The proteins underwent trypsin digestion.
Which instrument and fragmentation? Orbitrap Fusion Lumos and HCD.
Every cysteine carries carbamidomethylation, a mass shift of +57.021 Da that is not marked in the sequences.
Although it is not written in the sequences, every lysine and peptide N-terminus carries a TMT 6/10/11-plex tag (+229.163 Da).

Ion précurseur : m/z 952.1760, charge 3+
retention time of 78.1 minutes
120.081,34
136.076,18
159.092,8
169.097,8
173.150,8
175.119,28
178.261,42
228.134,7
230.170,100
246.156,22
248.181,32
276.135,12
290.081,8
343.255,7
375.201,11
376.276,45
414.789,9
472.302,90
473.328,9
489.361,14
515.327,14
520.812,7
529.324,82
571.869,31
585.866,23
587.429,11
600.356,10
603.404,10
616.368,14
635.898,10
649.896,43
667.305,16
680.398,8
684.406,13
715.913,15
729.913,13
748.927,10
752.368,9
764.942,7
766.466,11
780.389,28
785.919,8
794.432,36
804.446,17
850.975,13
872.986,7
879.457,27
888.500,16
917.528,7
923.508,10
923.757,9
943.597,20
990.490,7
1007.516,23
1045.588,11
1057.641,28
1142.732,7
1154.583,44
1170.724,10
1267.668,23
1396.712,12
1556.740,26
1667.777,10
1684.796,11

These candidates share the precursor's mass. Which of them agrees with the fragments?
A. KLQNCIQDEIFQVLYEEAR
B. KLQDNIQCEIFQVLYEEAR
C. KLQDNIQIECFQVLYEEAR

Choice B (KLQDNIQCEIFQVLYEEAR). Matched b and y ions stand at 15 for A, 24 for B and 20 for C.

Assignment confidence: 99%
Peak annotations:
  175.119 y1
  246.156 y2
  375.201 y3
  667.305 y5
  780.389 y6
  879.457 y7
  1007.516 y8
  1154.583 y9
  1267.668 y10
  1396.712 y11
  1556.740 y12
  1684.796 y13
  587.429 b1
  414.789 b3^2+
  943.597 b4
  472.302 b4^2+
  1057.641 b5
  529.324 b5^2+
  1170.724 b6
  585.866 b6^2+
  649.896 b7^2+
  729.913 b8^2+
  794.432 b9^2+
  850.975 b10^2+
  990.490 y8-17
  1667.777 y13-17
  520.812 b5-17^2+
  785.919 b9-17^2+
  1142.732 a6
  228.134 int(NI)
  276.135 int(FQ)
  290.081 int(CE)
  120.081 imm F
  136.076 imm Y
  230.170 intact tag